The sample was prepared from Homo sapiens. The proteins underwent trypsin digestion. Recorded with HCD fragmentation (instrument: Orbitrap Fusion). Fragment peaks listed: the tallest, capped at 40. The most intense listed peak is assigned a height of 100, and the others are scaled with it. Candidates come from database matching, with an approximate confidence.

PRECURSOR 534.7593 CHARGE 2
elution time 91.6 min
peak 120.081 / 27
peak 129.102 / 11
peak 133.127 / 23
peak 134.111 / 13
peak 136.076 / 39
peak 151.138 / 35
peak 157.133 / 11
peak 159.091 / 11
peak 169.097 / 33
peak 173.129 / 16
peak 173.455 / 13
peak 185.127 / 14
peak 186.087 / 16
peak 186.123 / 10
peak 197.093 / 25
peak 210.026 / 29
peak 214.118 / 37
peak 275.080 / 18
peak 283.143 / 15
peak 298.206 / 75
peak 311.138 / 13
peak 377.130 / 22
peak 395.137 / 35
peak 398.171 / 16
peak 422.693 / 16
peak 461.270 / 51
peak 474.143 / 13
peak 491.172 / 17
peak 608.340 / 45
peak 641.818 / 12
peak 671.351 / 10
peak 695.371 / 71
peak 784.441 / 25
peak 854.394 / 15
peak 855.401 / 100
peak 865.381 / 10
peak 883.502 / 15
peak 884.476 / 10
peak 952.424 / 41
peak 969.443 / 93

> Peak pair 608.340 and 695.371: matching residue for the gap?
The residue mass of serine (S) is 87.032, which matches the gap of 87.031.

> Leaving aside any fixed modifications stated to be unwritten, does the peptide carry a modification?
Yes: carbamidomethylation on C3 and a SILAC label on K8.

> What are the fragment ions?
mz,ion
151.138,y1 +K(+4.03)
298.206,y2 +F
461.270,y3 +Y
608.340,y4 +F
695.371,y5 +S
855.401,y6 +C(+57.02)
969.443,y7 +N
214.118,b2 +VN
133.127,y1-18
134.111,y1-17
952.424,y7-17
197.093,b2-17
186.123,a2
275.080,internal NC(+57.02)
283.143,internal FY-28
311.138,internal FY
377.130,internal C(+57.02)SF-18
395.137,internal C(+57.02)SF
398.171,internal SFY
120.081,immonium F
136.076,immonium Y

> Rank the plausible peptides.
VNC(+57.02)SFYFK(+4.03), probability 99%